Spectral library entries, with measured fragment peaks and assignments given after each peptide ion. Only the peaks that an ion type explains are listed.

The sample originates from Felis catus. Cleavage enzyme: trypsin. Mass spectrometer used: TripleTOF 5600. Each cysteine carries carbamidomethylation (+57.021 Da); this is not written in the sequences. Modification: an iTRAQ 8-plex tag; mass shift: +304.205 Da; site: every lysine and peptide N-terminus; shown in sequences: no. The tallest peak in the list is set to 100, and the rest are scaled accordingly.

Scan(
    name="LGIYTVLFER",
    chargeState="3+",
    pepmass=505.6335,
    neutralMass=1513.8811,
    MZ=[136.074, 158.093, 173.125, 175.118, 201.121, 287.130, 304.164, 305.210, 390.297, 418.299, 434.197, 447.321, 451.228, 475.314, 560.409, 564.323, 588.392, 663.377, 723.464, 751.451, 764.417, 834.493, 909.467, 927.503],
    i=[59, 3, 10, 19, 6, 4, 8, 6, 10, 24, 7, 3, 14, 100, 10, 20, 26, 14, 6, 5, 11, 4, 3, 10],
    assignment=["imm. Y", "y1-NH3", "int. TV-CO", "y1", "int. TV", "y2-NH3", "y2", "whole tag", "a1", "b1", "y3-NH3", "a2", "y3", "b2", "a3", "y4", "b3", "y5", "a4", "b4", "y6", "b5-H2O", "y7-H2O", "y7"]
)
Confidence: confident, 99%

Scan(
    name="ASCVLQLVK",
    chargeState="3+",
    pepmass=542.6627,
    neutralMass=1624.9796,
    MZ=[376.246, 451.315, 550.395, 595.317, 605.305, 623.304, 663.471, 694.389, 722.381, 835.467],
    i=[30, 100, 16, 10, 12, 41, 11, 15, 49, 15],
    assignment=["b1", "y1", "y2", "a3", "b3-H2O", "b3", "y3", "a4", "b4", "b5"]
)
Confidence: confident, 99%

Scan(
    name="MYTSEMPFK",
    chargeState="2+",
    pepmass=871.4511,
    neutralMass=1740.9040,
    MZ=[408.254, 436.253, 451.323, 571.324, 599.317, 695.426, 700.365, 826.474, 862.448, 916.441, 1042.565, 1047.493, 1143.611, 1291.596],
    i=[39, 100, 76, 50, 78, 80, 31, 73, 41, 93, 31, 61, 27, 34],
    assignment=["a1", "b1", "y1", "a2", "b2", "y3", "b3", "y4", "precursor-H2O²⁺", "b5", "y6", "b6", "y7", "b8"]
)
Confidence: confident, 99%

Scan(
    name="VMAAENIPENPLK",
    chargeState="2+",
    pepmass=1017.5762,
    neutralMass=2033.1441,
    MZ=[341.142, 376.283, 451.315, 535.317, 606.356, 661.444, 677.403, 806.444, 920.471, 1001.595, 1009.065, 1033.564, 1114.672, 1228.719, 1259.648, 1357.749, 1373.698, 1428.791, 1499.849],
    i=[6, 6, 28, 21, 23, 27, 14, 17, 58, 100, 4, 91, 6, 5, 4, 4, 9, 5, 6],
    assignment=["int. PEN", "a1", "y1", "b2", "b3", "y3", "b4", "b5", "b6", "y6", "precursor-NH3²⁺", "b7", "y7", "y8", "b9", "y9", "b10", "y10", "y11"]
)
Confidence: confident, 99%

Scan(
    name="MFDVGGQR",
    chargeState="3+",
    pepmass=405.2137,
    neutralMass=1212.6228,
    MZ=[101.071, 104.053, 157.098, 158.094, 175.120, 186.089, 235.109, 263.102, 286.151, 305.211, 360.200, 400.192, 408.259, 417.220, 436.259, 516.291, 583.311, 631.304, 698.347],
    i=[4, 6, 5, 10, 26, 6, 6, 8, 7, 20, 11, 10, 7, 100, 21, 23, 7, 8, 10],
    assignment=["imm. Q", "imm. M", "int. VG", "y1-NH3", "y1", "int. GQ", "int. FD-CO", "int. FD", "y2-NH3", "whole tag", "y3", "y4-NH3", "a1", "y4", "b1", "y5", "b2", "y6", "b3"]
)
Confidence: confident, 99%